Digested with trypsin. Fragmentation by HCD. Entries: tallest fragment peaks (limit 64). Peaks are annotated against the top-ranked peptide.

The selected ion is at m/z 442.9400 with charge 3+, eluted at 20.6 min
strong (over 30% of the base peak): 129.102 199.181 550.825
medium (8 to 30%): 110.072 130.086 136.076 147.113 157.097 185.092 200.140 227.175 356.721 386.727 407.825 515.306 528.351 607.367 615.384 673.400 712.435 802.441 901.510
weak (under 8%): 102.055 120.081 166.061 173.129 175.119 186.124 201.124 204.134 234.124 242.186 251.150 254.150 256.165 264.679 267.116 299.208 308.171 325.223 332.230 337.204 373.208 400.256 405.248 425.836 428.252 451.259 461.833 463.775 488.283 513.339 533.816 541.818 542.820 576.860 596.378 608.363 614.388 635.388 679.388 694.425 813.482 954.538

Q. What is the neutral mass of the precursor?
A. It comes to 1325.798 Da, via (m/z − 1.00728) × 3.

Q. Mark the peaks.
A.
- 147.113: y1
- 488.283: y5
- 673.400: y7
- 337.204: y7++
- 802.441: y8
- 901.510: y9
- 451.259: y9++
- 515.306: y10++
- 550.825: y11++
- 607.367: y12++
- 405.248: y12+++
- 227.175: b2
- 129.102: y1-H2O
- 130.086: y1-NH3
- 242.186: y2-H2O
- 299.208: y3-H2O
- 541.818: y11-H2O++
- 199.181: a2
- 428.252: internal AKVE
- 102.055: imm E

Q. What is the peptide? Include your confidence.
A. LIAKVEGKGNGIK - confident, 99%